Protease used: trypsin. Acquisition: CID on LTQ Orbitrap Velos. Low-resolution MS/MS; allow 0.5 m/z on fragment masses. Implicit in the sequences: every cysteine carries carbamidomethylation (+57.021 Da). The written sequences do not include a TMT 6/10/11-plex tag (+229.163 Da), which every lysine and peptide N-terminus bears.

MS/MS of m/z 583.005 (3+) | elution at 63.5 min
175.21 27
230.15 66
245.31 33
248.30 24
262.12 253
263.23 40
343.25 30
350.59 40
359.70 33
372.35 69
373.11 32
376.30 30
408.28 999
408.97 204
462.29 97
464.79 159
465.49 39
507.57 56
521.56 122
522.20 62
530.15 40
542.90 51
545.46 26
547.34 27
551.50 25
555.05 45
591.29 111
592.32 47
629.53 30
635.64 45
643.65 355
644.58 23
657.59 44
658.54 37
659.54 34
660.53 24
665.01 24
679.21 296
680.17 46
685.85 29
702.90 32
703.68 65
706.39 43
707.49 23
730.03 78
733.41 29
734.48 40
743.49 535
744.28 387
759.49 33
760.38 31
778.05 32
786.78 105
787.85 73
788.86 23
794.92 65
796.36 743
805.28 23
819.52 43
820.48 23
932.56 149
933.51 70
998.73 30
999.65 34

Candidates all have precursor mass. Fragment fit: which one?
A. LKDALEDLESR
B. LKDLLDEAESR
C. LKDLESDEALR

Candidate B.

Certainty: secure
Marked peaks:
| m/z | ion |
|---|---|
| 175.21 | y1 |
| 262.12 | y2 |
| 343.25 | b1 |
| 408.28 | b3++ |
| 462.29 | y4 |
| 464.79 | b4++ |
| 521.56 | b5++ |
| 591.29 | y5 |
| 592.32 | y5 13C |
| 643.65 | b7++ |
| 679.21 | b8++ |
| 702.90 | y10++ |
| 706.39 | y6 |
| 707.49 | y6 13C |
| 743.49 | b9++ |
| 786.78 | b10++ |
| 819.52 | y7 |
| 820.48 | y7 13C |
| 932.56 | y8 |
| 933.51 | y8 13C |